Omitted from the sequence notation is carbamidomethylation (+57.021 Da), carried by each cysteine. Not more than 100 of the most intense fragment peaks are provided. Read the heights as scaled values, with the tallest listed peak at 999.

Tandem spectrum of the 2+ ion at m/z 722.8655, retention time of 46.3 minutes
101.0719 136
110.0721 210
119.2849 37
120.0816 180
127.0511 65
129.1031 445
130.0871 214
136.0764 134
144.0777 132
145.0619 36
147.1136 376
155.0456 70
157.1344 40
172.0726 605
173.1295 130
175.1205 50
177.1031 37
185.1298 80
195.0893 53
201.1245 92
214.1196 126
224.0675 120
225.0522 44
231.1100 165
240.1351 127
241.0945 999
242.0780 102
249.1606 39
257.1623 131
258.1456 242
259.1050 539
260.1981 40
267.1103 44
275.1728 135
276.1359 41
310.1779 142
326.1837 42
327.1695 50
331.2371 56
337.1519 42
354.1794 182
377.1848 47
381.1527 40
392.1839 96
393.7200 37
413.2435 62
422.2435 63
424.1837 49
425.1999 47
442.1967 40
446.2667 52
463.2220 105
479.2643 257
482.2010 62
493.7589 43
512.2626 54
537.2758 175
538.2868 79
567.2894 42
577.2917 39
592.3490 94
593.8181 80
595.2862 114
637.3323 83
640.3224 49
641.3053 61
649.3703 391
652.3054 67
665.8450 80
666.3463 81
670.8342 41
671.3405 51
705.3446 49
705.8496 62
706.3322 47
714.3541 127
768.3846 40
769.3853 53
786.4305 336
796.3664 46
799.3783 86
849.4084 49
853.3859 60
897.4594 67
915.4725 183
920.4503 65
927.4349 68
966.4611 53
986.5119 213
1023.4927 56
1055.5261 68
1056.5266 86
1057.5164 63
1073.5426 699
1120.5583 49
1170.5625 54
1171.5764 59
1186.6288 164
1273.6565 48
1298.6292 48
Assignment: NGSISAEHGLGFQK (confidence 99%)
PTMs: none
Molecular formula: C62H97N19O21
Share of listed intensity explained: 75%
Cleavages seen: 13 of 13
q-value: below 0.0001
Precursor neutral mass: 1443.716 Da
Fragment ions:
y1 147.1136
y2 275.1728
y3 422.2435
y4 479.2643
y5 592.3490
y6 649.3703
y7 786.4305
y7 2+ 393.7200
y8 915.4725
y9 986.5119
y9 2+ 493.7589
y10 1073.5426
y10 2+ 537.2758
y11 1186.6288
y11 2+ 593.8181
y12 1273.6565
y12 2+ 637.3323
y13 2+ 665.8450
b2 172.0726
b3 259.1050
b8 796.3664
b9 853.3859
b10 966.4611
b11 1023.4927
b12 1170.5625
b13 1298.6292
y1-H2O 129.1031
y1-NH3 130.0871
y2-H2O 257.1623
y2-NH3 258.1456
y8-H2O 897.4594
y10-H2O 1055.5261
y10-NH3 1056.5266
b2-NH3 155.0456
b3-H2O 241.0945
b3-NH3 242.0780
b4-H2O 354.1794
b5-NH3 442.1967
b13-NH3 2+ 641.3053
a2 144.0777
a3 231.1100
parent-NH3 2+ 714.3541
internal-GS-H2O 127.0511
internal-GS 145.0619
internal-SI-CO 173.1295
internal-HG 195.0893
internal-SI 201.1245
internal-EH 267.1103
internal-FQ 276.1359
immonium Q 101.0719
immonium H 110.0721
immonium F 120.0816
y13 2+ M+1 666.3463

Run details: Sampled organism(s): Candida albicans. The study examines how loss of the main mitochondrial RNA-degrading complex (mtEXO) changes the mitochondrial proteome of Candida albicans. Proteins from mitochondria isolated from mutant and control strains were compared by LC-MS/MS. Recorded for this sample: material: isolated mitochondria; extract: FASP trypsin digest. The proteins had been digested by trypsin. The spectra come from LTQ Orbitrap Elite, and fragmentation was by HCD.